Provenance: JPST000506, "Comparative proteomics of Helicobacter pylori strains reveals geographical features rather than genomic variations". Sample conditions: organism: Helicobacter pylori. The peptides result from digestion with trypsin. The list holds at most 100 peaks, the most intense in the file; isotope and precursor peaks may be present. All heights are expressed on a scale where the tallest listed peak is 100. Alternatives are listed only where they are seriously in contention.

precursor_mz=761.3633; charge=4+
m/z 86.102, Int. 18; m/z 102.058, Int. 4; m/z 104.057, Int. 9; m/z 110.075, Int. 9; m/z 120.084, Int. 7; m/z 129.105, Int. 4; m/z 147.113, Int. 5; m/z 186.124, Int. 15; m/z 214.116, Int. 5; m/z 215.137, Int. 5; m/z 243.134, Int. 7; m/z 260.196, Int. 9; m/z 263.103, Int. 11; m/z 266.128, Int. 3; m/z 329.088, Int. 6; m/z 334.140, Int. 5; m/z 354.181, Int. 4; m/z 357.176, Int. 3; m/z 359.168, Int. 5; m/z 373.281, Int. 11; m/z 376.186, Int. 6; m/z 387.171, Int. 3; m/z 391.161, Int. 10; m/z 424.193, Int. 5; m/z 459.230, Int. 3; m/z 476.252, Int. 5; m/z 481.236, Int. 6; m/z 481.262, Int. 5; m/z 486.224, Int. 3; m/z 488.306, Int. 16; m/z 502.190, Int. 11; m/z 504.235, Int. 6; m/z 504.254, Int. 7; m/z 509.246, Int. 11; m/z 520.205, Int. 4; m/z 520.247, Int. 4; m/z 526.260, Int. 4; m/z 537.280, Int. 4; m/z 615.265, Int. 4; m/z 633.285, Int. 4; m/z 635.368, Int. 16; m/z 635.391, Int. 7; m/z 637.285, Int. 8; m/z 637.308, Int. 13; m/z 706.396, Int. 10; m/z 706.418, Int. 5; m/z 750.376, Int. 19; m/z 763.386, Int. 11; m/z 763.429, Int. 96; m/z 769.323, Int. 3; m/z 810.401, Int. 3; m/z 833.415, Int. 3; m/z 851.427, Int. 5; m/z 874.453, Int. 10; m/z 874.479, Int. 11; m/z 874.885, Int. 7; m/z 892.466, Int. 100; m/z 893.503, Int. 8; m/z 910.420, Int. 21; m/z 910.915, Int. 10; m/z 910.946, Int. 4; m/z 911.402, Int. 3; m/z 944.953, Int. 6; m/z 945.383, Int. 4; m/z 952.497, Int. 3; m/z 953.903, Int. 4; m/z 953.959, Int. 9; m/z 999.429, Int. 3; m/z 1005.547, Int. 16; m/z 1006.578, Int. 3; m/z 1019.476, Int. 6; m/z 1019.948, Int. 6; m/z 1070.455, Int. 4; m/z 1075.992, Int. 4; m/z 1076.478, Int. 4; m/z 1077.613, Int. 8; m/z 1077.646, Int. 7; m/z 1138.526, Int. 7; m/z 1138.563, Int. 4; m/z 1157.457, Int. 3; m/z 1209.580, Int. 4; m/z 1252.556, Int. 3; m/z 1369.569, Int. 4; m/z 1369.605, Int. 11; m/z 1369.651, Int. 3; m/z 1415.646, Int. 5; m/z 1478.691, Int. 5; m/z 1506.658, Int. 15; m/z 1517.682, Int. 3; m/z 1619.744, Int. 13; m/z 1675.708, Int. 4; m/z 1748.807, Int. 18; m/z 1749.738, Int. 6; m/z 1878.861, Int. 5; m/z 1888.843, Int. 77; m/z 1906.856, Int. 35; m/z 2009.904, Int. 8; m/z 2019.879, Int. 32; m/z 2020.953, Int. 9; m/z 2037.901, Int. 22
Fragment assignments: 147.11 y1+ +K, 260.20 y2+ +L, 373.28 y3+ +L, 488.31 y4+ +D, 635.37 y5+ +F, 706.42 y6+ +A, 763.43 y7+ +G, 892.47 y8+ +E, 1005.55 y9+ +I, 214.12 b2+ +[Carbamidomethyl]-GV, 509.25 b5+ +SAH, 637.31 b6+ +Q, 750.38 b7+ +I, 851.43 b8+ +T, 952.50 b9+ +T, 1138.56 b11+ +GE, 1209.58 b12+ +A, 1369.61 b13+ +C[Carbamidomethyl], 1506.66 b14+ +H, 1619.74 b15+ +L, 1748.81 b16+ +E, 874.89 b16++, 910.42 b17++ +A, 1906.86 b18+ +S, 2037.90 b19+ +M, 1019.48 b19++, 1075.99 b20++ +I, 874.48 y8-H2O+, 1138.53 y21-NH3++, 354.18 b4-H2O+, 833.42 b8-H2O+, 1888.84 b18-H2O+, 2019.88 b19-H2O+, 186.12 a2+, 1878.86 a18+, 2009.90 a19+, 215.14 int IT, 243.13 int LE, 263.10 int FD, 334.14 int AFD, 376.19 int FDL, 391.16 int GAFD, 424.19 int SAHQ, 910.92 b17++ M+1
Plausible peptides:
1. [Carbamidomethyl]-GVSAHQITTGEAC[Carbamidomethyl]HLEASMIEGAFDLLK [75%]